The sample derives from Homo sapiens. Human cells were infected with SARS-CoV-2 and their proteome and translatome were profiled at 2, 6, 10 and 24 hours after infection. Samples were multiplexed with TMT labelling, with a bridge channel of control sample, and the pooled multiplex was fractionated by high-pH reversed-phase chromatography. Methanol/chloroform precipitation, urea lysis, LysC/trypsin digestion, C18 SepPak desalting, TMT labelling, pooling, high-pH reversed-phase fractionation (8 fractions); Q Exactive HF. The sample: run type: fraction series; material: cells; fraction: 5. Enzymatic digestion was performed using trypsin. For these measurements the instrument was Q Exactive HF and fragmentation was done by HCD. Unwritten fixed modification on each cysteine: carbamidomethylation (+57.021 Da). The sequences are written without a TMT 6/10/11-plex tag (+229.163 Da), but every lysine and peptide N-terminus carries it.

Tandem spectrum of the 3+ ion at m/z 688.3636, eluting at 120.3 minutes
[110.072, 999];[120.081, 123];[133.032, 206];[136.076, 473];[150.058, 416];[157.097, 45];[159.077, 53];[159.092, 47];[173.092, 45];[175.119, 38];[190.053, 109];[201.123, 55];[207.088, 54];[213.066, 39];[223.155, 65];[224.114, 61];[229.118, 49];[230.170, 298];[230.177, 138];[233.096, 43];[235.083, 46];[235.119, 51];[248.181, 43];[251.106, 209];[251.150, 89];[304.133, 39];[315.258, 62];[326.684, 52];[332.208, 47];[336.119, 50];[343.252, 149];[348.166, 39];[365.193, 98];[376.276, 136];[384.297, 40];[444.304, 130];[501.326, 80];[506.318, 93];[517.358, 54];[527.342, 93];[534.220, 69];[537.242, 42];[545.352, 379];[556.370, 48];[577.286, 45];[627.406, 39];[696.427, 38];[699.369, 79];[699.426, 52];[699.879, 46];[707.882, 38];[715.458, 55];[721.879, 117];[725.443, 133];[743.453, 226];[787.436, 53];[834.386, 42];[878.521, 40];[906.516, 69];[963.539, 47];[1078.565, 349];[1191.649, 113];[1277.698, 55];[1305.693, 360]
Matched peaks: 110.07 is imm H; 136.08 is imm Y; 150.06 is y1; 159.08 is internal-SA; 173.09 is internal-AT; 201.12 is internal-DL-CO; 223.16 is internal-HL-CO; 229.12 is internal-DL; 230.17 is intact tag; 233.10 is y2-H2O; 251.11 is y2; 251.15 is internal-HL; 304.13 is y3-H2O; 315.26 is a1; 336.12 is internal-YGD; 343.25 is b1; 365.19 is internal-LNH; 444.30 is b2; 517.36 is a3; 527.34 is b3-H2O; 534.22 is internal-PTYGD; 545.35 is b3; 715.46 is a5; 721.88 is b11²⁺; 725.44 is b5-H2O; 743.45 is b5; 878.52 is a6; 906.52 is b6; 963.54 is b7; 1078.57 is b8; 1191.65 is b9; 1277.70 is a10; 1305.69 is b10
Proposed sequence: LTTPTYGDLNHLVSATM (0.99)
Calculated mass: 2062.0608 Da
Matched intensity: 73%
Backbone bonds with an ion: 12 of 16
Stretches of unproven order: P4-T5, L12-A15